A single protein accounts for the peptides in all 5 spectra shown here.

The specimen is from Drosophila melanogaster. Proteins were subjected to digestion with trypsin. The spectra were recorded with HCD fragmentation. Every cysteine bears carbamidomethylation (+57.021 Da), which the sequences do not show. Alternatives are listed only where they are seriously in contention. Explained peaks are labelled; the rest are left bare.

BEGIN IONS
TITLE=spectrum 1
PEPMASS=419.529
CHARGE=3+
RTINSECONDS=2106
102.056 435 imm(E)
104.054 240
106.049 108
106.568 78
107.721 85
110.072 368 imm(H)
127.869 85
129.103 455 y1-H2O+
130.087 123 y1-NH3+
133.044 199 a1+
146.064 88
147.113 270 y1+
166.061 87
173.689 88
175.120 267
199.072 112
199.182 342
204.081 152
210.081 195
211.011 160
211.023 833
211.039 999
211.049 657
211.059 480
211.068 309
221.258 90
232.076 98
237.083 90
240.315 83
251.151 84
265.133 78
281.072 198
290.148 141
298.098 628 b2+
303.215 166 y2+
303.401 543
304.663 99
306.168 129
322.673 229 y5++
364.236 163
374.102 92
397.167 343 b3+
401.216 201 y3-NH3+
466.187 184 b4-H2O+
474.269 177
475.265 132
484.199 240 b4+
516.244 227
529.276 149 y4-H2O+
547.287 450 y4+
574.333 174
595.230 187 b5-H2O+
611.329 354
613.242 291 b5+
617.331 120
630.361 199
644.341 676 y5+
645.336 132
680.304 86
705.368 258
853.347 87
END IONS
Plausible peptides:
  CHVSEPEDRK, probability 0.99

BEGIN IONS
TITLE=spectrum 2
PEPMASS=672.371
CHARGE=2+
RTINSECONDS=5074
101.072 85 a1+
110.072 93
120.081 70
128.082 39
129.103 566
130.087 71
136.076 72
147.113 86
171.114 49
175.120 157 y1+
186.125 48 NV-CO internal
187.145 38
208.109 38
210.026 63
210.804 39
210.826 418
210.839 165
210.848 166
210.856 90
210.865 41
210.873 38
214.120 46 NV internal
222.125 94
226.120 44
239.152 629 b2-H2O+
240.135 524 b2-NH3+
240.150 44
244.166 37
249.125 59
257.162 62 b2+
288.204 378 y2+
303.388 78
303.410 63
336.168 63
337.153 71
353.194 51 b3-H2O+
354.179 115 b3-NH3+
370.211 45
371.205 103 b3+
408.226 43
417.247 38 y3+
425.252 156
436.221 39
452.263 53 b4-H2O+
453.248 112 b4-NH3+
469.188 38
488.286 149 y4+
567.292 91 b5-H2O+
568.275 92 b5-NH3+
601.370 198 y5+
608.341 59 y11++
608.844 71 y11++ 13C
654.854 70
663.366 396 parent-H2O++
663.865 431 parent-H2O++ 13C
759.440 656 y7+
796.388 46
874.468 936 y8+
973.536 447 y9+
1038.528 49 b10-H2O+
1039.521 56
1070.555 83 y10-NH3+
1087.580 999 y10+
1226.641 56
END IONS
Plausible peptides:
  QKNVDSALAELR, probability 0.99

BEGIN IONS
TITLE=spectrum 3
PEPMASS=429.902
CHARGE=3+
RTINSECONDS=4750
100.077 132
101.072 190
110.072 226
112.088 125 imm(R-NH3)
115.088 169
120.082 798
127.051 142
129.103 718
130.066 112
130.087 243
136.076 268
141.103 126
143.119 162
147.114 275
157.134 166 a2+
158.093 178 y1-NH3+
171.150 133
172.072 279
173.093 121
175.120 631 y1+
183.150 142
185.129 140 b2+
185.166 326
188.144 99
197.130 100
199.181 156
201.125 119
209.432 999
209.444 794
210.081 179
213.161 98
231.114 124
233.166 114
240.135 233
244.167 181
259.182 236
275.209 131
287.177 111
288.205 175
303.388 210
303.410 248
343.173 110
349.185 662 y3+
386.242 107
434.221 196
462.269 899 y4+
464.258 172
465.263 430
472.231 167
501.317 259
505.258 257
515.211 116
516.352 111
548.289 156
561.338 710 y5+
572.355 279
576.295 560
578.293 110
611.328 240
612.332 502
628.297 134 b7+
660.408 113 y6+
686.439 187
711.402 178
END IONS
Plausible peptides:
  LAEDGAAVVISSR, probability 0.99

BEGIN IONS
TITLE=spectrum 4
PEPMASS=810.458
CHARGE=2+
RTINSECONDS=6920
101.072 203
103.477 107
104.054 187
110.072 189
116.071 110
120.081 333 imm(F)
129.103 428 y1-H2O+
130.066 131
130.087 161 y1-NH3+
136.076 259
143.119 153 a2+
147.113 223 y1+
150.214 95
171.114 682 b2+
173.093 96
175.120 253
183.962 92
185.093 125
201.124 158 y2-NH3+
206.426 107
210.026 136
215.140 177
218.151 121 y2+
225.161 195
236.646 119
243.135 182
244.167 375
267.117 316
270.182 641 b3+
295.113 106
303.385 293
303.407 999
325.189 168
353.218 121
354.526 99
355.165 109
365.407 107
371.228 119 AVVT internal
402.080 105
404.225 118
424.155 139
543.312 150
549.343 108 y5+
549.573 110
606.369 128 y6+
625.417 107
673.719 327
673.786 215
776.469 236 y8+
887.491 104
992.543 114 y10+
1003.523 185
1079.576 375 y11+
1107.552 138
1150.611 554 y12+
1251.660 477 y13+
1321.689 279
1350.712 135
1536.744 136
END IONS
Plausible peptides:
  VAVVTASTDGIGFAIAK, probability 0.99

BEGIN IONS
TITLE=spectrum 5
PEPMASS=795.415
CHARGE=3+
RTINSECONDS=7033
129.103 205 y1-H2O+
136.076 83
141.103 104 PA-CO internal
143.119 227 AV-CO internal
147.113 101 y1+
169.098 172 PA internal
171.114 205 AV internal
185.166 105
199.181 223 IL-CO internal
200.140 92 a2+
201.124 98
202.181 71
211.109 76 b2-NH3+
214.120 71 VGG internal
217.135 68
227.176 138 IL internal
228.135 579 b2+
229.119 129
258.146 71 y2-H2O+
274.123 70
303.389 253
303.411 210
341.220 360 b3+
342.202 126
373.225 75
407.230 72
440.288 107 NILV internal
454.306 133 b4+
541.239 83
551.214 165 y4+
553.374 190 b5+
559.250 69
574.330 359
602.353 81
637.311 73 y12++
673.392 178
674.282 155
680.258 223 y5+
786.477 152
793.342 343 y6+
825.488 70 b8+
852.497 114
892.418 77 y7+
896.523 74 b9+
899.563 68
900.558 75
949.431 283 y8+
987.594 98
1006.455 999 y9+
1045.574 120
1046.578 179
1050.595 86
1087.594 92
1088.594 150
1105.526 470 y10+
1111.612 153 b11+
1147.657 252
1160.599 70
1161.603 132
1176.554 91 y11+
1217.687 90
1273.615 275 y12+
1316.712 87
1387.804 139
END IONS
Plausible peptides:
  LNILVSNAATNPAVGGVLECDEK, probability 0.99
Likely interfering peptide: VELTPPTPADIPAIR (2+), giving b2+ 229.119, b3+ 342.202, y8+ 852.497, y10+ 1050.595, y11+ 1147.657

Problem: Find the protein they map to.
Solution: Dehydrogenase/reductase 4 (Dhrs4, Q9VRJ4).

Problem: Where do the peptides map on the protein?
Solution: VAVVTASTDGIGFAIAK (73-89), LAEDGAAVVISSR (91-103), QKNVDSALAELR (105-116), CHVSEPEDRK (127-136), LNILVSNAATNPAVGGVLECDEK (149-171).

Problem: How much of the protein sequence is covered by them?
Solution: 75 of 317 residues (24%).